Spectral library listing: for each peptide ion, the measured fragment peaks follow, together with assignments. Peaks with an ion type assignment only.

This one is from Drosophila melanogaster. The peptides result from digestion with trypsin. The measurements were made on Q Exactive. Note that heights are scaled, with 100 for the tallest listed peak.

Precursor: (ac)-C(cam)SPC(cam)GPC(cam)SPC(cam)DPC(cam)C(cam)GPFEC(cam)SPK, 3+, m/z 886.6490
peak 120.081 2 immonium F
peak 129.102 2 y1-H2O
peak 133.043 7 immonium C(cam)
peak 147.113 2 y1
peak 155.082 2 internal GP
peak 175.054 5 a1
peak 203.048 14 b1
peak 226.154 2 y2-H2O
peak 230.096 10 internal PC(cam)-CO
peak 244.165 10 y2
peak 258.090 16 internal PC(cam)
peak 290.080 3 b2
peak 315.111 6 internal PC(cam)G
peak 327.112 2 internal SPC(cam)-H2O
peak 331.197 7 y3
peak 345.123 4 internal SPC(cam)
peak 373.117 16 internal PC(cam)D
peak 402.142 3 internal SPC(cam)G
peak 460.149 4 internal SPC(cam)D
peak 491.229 8 y4
peak 572.194 4 internal PC(cam)GPC(cam)
peak 620.273 5 y5
peak 659.224 9 internal PC(cam)GPC(cam)S
peak 717.231 5 internal PC(cam)SPC(cam)D
peak 767.338 3 y6
peak 864.393 20 y7
peak 921.411 26 y8
peak 1081.439 9 y9
peak 1241.459 10 y10
peak 1338.528 100 y11
peak 1453.545 6 y12
peak 1710.645 18 y14
peak 2111.774 3 y18
Confidence: 99%

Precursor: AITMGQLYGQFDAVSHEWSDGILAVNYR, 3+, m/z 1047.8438
peak 120.081 5 immonium F
peak 136.076 4 immonium Y
peak 157.134 20 a2
peak 185.129 21 b2
peak 186.087 7 internal GQ
peak 205.101 4 internal TM-CO
peak 214.119 7 internal VN
peak 215.139 4 internal IT
peak 233.096 6 internal TM
peak 268.165 12 b3-H2O
peak 286.176 26 b3
peak 452.228 7 y3
peak 474.236 4 b5
peak 584.283 5 b6-H2O
peak 602.296 6 b6
peak 622.330 9 y5
peak 647.336 12 y11^2
peak 715.376 5 b7
peak 718.375 14 y6-NH3
peak 735.420 13 y6
peak 905.533 18 y8
peak 966.459 4 y17^2
peak 1107.562 9 y10
peak 1132.538 7 y20^2
peak 1214.076 34 y21^2
peak 1293.642 9 y11
peak 1334.647 6 y23^2
peak 1363.149 21 y24^2
peak 1422.673 9 y12
peak 1428.648 4 y25^2
peak 1646.773 6 y14
peak 2264.069 100 y20
peak 2427.120 60 y21
peak 2668.250 7 y23
Confidence: 98%

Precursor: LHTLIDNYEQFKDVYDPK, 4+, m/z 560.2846
peak 101.070 5 immonium Q
peak 102.055 4 immonium E
peak 110.071 11 immonium H
peak 120.081 22 immonium F
peak 129.102 39 y1-H2O
peak 130.086 15 y1-NH3
peak 136.076 50 immonium Y
peak 147.113 16 y1
peak 215.139 4 internal TL
peak 226.154 14 y2-H2O
peak 239.113 3 internal HT
peak 244.165 100 y2
peak 251.149 24 b2
peak 293.112 3 internal YE
peak 334.185 10 b3-H2O
peak 352.198 21 b3
peak 447.269 18 b4-H2O
peak 465.280 19 b4
peak 578.367 6 b5
peak 634.807 6 y10^2
peak 693.388 5 b6
peak 807.427 9 b7
peak 878.406 6 y14-H2O^2
Confidence: 99%

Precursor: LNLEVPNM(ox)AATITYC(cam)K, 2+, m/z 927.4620
peak 136.076 2 immonium Y
peak 200.139 3 a2
peak 211.108 5 b2-NH3
peak 212.102 2 internal PN
peak 215.139 2 internal TI
peak 228.134 45 b2
peak 229.118 1 internal EV
peak 243.133 10 internal LE
peak 307.143 6 y2
peak 324.191 3 b3-NH3
peak 341.218 14 b3
peak 342.199 9 internal LEV
peak 357.176 13 internal NLE
peak 359.139 3 internal PNM(ox)
peak 442.264 4 a4
peak 453.235 6 b4-NH3
peak 456.246 13 internal NLEV
peak 470.206 3 y3
peak 470.261 20 b4
peak 501.211 4 internal PNM(ox)AA
peak 541.338 3 a5
peak 551.317 2 b5-H2O
peak 552.301 3 b5-NH3
peak 569.327 5 b5
peak 571.255 11 y4
peak 602.259 2 internal PNM(ox)AAT
peak 684.338 3 y5
peak 785.385 7 y6
peak 856.425 6 y7
peak 1074.498 1 y9
peak 1188.533 2 y10
peak 1221.593 34 y11-CH4SO
peak 1267.576 2 y11-H2O
peak 1268.560 2 y11-NH3
peak 1285.594 100 y11
peak 1384.652 13 y12
Confidence: 99%

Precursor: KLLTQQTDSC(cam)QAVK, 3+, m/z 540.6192
peak 101.069 59 immonium Q
peak 129.102 100 y1-H2O
peak 130.086 41 y1-NH3
peak 133.043 9 immonium C(cam)
peak 147.113 67 y1
peak 212.103 9 internal TQ-H2O
peak 217.082 7 internal TD
peak 230.114 25 internal TQ
peak 242.186 17 b2
peak 246.181 23 y2
peak 283.685 8 b5-H2O^2
peak 317.218 18 y3
peak 337.259 9 b3-H2O
peak 355.269 44 b3
peak 360.135 8 internal C(cam)QA
peak 438.308 23 b4-H2O
peak 445.275 8 y4
peak 447.167 11 internal SC(cam)QA
peak 456.317 18 b4
peak 567.348 8 b5-NH3
peak 584.375 31 b5
peak 605.300 33 y5
peak 692.343 70 y6
peak 695.410 7 b6-NH3
peak 712.433 23 b6
peak 807.365 99 y7
peak 891.388 8 y8-NH3
peak 908.404 50 y8
Confidence: 99%